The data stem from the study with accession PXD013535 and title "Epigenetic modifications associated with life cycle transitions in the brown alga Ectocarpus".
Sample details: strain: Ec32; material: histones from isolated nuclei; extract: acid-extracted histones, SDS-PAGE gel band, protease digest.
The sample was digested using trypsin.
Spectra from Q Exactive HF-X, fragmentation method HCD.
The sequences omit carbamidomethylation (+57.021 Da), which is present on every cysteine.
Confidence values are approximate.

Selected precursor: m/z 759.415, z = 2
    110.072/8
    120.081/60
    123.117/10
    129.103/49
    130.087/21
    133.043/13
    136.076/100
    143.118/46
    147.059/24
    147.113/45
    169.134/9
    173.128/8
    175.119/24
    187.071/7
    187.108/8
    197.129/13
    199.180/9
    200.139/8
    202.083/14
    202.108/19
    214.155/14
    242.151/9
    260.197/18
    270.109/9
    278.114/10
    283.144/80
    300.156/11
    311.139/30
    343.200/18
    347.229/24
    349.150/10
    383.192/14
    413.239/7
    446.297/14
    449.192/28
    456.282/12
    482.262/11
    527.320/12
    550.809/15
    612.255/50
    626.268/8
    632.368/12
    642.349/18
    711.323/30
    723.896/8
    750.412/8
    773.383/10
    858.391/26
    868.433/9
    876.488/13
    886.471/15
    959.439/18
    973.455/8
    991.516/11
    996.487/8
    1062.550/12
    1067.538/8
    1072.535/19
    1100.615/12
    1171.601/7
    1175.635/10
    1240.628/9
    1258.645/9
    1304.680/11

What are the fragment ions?
147.11 y1+ +K, 260.20 y2+ +I, 347.23 y3+ +S, 446.30 y4+ +V, 632.37 y6+ +GE, 876.49 y8+ +MI, 991.52 y9+ +D, 1062.55 y10+ +A, 1175.64 y11+ +L, 1304.68 y12+ +E, 723.90 y13++ +K(+14.02), 214.16 b2+ +AK(+14.02), 343.20 b3+ +E, 456.28 b4+ +L, 527.32 b5+ +A, 642.35 b6+ +D, 773.38 b7+ +M, 886.47 b8+ +I, 1072.54 b10+ +GE, 1171.60 b11+ +V, 1258.65 b12+ +S, 129.10 y1-H2O+, 130.09 y1-NH3+, 197.13 b2-NH3+, 1240.63 b12-H2O+, 750.41 prec-H2O++, 300.16 internal-LAD

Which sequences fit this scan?
  AK(+14.02)ELADMIGEVSIK - fairly confident, 90%